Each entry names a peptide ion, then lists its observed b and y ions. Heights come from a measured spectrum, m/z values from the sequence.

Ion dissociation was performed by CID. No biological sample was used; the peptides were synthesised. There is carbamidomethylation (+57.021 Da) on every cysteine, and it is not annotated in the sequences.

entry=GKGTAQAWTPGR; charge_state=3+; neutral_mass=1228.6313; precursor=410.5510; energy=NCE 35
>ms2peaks
peak_mz:165.100; y:9; ion:y(3)++
peak_mz:175.119; y:2; ion:y(1)+
peak_mz:186.124; y:9; ion:b(2)+
peak_mz:208.119; y:1; ion:b(5)++
peak_mz:215.624; y:10; ion:y(4)++
peak_mz:232.140; y:3; ion:y(2)+
peak_mz:272.148; y:18; ion:b(6)++
peak_mz:307.666; y:28; ion:b(7)++
peak_mz:308.664; y:42; ion:y(5)++
peak_mz:329.193; y:73; ion:y(3)+
peak_mz:344.182; y:13; ion:y(6)++
peak_mz:344.193; y:13; ion:b(4)+
peak_mz:400.706; y:100; ion:b(8)++
peak_mz:408.212; y:1; ion:y(7)++
peak_mz:415.230; y:3; ion:b(5)+
peak_mz:430.241; y:75; ion:y(4)+
peak_mz:443.730; y:8; ion:y(8)++
peak_mz:451.230; y:57; ion:b(9)++
peak_mz:499.756; y:1; ion:b(10)++
peak_mz:528.267; y:1; ion:b(11)++
peak_mz:543.289; y:16; ion:b(6)+
peak_mz:614.326; y:26; ion:b(7)+
peak_mz:616.320; y:31; ion:y(5)+
peak_mz:687.357; y:10; ion:y(6)+
peak_mz:800.405; y:5; ion:b(8)+
peak_mz:815.416; y:1; ion:y(7)+
peak_mz:901.453; y:5; ion:b(9)+

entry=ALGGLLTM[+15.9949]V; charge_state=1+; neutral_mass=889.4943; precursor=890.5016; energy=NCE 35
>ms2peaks
peak_mz:265.122; y:6; ion:y(2)+
peak_mz:299.171; y:5; ion:b(4)+
peak_mz:366.169; y:36; ion:y(3)+
peak_mz:412.255; y:28; ion:b(5)+
peak_mz:479.253; y:33; ion:y(4)+
peak_mz:525.340; y:54; ion:b(6)+
peak_mz:592.337; y:8; ion:y(5)+
peak_mz:626.387; y:60; ion:b(7)+
peak_mz:649.359; y:13; ion:y(6)+
peak_mz:706.380; y:58; ion:y(7)+
peak_mz:773.423; y:100; ion:b(8)+
peak_mz:819.464; y:3; ion:y(8)+

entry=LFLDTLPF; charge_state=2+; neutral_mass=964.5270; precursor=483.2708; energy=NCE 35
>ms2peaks
peak_mz:166.086; y:8; ion:y(1)+
peak_mz:261.160; y:14; ion:b(2)+
peak_mz:263.139; y:100; ion:y(2)+
peak_mz:374.244; y:4; ion:b(3)+
peak_mz:376.223; y:6; ion:y(3)+
peak_mz:477.271; y:9; ion:y(4)+
peak_mz:489.271; y:2; ion:b(4)+
peak_mz:590.318; y:8; ion:b(5)+
peak_mz:592.298; y:4; ion:y(5)+
peak_mz:703.403; y:84; ion:b(6)+
peak_mz:705.382; y:12; ion:y(6)+
peak_mz:800.455; y:7; ion:b(7)+
peak_mz:852.450; y:6; ion:y(7)+